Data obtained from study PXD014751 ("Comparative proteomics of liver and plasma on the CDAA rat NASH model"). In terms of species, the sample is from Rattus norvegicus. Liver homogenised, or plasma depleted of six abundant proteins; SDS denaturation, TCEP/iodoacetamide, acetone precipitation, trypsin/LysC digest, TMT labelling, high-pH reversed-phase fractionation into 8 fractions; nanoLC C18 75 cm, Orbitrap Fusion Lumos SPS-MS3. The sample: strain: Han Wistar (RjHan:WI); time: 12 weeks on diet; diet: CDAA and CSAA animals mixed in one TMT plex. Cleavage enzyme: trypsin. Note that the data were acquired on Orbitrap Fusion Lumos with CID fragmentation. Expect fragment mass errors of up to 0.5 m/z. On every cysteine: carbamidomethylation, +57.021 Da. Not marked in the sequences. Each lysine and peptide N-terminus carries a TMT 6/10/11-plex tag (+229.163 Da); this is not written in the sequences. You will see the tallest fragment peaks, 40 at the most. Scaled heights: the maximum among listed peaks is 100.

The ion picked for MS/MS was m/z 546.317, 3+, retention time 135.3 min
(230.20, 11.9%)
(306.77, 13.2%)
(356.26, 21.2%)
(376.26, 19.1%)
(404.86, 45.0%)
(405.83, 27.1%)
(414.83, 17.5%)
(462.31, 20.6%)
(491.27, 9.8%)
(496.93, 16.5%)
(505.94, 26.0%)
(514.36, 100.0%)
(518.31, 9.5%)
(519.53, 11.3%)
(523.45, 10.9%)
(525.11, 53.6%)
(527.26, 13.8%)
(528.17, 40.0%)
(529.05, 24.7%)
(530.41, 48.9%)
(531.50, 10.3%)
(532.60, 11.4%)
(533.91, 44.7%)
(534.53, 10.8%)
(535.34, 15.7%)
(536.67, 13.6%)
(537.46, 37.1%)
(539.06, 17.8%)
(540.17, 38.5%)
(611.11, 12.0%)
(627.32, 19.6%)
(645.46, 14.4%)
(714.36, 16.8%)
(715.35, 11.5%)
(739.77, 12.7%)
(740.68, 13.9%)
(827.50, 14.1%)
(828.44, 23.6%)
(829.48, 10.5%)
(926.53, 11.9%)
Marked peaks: b3++ 306.77, b4++ 356.26, b6++ 462.31, b7-H2O++ 496.93, b7++ 505.94, y4 530.41, y4 isotope 531.50, parent-H2O+++ 540.17, b9++ 611.11, y5 627.32, y6 714.36, y7 827.50, y8 926.53
Peptide call: HNMVVISPILER (confidence 0.99)
Modified residues: only the fixed ones; Chemical formula: C70[13C]4H126N19[15N]O19S; Calculated mass: 1635.9333 Da; Bond coverage: 7 of 11; Species: Rattus norvegicus